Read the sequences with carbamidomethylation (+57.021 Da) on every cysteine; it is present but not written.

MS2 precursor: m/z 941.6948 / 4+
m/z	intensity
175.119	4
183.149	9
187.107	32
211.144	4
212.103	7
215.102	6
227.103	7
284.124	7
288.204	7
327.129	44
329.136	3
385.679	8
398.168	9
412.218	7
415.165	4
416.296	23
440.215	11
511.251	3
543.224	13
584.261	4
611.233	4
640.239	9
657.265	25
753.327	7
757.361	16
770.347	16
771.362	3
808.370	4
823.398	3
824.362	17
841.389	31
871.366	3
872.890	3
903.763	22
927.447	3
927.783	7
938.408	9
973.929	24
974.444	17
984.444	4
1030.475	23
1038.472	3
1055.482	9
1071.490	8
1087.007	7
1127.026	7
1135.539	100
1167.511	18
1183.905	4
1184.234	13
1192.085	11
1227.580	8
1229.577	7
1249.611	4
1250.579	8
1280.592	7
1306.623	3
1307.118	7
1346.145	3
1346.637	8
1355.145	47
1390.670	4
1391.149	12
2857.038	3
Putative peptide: DVPEGMQNLAPNDLPLLAMEYCQGGDLRKYLN[Deamidated]Q (prob. 0.65) or DVPEGMQNLAPNDLPLLAMEYCQ[Deamidated]GGDLRKYLNQ (prob. 0.15) or DVPEGMQNLAPNDLPLLAMEYCQGGDLRKYLNQ[Deamidated] (prob. 0.10)
Observed mass: 3762.750 Da
Fragment assignments, taking the likeliest candidate:
183.15  int LP-CO
187.11  a2
211.14  int LP
212.10  int PN
215.10  b2
227.10  int PE
284.12  int PEG
327.13  int PND
398.17  int APND
543.22  int PEGMQ
657.27  int PEGMQN
757.36  y19^3
808.37  y13^2
871.37  b8
872.89  y14^2
903.76  y23^3
927.45  y24^3
927.78  y24^3+i
938.41  y15^2
973.93  y16^2
984.44  b9
1030.48  y17^2
1038.47  b10-NH3
1055.48  b10
1087.01  y18^2
1127.03  y19-NH3^2
1135.54  y19^2
1183.91  y31^3
1184.23  y31^3+i
1192.09  y20^2
1249.61  y21^2
1306.62  y22^2
1307.12  y22^2+i
1346.15  y23-H2O^2
1346.64  y23-NH3^2
1355.15  y23^2
1390.67  y24^2

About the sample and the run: The specimen is from Homo sapiens. The fragmentation method was HCD.